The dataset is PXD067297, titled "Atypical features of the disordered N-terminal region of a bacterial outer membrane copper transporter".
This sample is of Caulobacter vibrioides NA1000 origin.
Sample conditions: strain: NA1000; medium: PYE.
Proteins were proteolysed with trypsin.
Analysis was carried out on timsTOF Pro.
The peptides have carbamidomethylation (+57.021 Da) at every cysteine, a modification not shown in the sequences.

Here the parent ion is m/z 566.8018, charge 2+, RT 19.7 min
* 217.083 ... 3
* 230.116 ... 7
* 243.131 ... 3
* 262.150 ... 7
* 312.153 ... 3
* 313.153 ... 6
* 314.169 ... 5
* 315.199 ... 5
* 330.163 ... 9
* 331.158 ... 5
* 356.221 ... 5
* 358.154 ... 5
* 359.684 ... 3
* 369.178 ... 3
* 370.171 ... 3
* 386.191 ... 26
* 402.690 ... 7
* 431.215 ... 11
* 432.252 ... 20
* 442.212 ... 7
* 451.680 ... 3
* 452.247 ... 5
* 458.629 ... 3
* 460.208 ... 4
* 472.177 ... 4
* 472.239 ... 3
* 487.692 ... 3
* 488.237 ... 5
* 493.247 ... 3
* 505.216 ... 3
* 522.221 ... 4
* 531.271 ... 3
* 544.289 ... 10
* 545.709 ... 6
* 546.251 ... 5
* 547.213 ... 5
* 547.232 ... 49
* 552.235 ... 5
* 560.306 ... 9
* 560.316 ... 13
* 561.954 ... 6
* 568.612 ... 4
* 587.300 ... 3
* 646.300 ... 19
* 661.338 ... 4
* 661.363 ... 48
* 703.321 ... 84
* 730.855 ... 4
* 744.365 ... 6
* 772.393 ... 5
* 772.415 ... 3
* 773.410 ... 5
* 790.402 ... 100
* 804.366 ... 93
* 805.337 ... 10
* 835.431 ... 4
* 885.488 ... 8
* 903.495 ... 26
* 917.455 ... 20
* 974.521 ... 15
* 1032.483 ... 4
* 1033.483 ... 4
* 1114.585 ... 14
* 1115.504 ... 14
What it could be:
1) SAAIETQGLSR | 50%
2) SAALETQGLSR | 50%
These differ only by I and L, which have the same mass.
Neutral mass: 1131.589 Da
Fragment ions, assuming the first:
262.150,y2 +SR
432.252,y4 +GL
560.316,y5 +Q
661.363,y6 +T
790.402,y7 +E
903.495,y8 +I
452.247,y8^2
974.521,y9 +A
230.116,b3 +SAA
472.239,b5 +IE
772.393,y7-H2O
885.488,y8-H2O
314.169,AIE internal
Apparently also in the isolation window: TDITGVCPDR/2 at m/z 567.26, with b2 217.083, b3 330.163, b4 431.215, b5 488.237, y4 547.232, b6 587.300, y5 646.300, y6 703.321, y7 804.366, y8 917.455